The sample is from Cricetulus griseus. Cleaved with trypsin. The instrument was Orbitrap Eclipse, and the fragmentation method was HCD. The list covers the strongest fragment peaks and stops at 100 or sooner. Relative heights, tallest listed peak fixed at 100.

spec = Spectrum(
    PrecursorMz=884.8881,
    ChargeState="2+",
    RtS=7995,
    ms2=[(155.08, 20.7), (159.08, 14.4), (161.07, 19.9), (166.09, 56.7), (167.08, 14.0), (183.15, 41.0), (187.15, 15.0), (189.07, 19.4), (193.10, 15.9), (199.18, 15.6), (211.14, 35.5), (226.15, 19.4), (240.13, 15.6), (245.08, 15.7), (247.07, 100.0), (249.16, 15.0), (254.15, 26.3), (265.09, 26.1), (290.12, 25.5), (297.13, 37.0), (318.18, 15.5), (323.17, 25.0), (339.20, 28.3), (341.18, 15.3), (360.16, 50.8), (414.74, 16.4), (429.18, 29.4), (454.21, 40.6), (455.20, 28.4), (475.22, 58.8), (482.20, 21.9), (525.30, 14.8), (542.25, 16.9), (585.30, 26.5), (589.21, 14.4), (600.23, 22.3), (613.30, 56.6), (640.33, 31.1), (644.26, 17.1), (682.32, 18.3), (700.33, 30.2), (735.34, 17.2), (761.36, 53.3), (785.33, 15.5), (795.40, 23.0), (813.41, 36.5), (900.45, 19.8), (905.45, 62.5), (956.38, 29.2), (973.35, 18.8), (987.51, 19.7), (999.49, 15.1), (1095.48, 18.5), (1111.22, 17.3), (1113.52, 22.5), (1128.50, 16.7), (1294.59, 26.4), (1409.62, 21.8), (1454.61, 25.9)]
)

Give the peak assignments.
y1 at 166.09 | y2 at 297.13 | y4 at 455.20 | y9 at 956.38 | y14 at 1409.62 | b2 at 247.07 | b3 at 360.16 | b6 at 613.30 | b7 at 700.33 | b8 at 813.41 | b10 at 999.49 | b11 at 1128.50 | b7-H2O at 682.32 | b8-H2O at 795.40 | int(PGV) at 254.15 | int(TGM) at 290.12 | int(PGVS) at 341.18 | int(PGVSIA) at 525.30

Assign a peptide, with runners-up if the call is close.
MDLPGVSIADEGETGMF, confident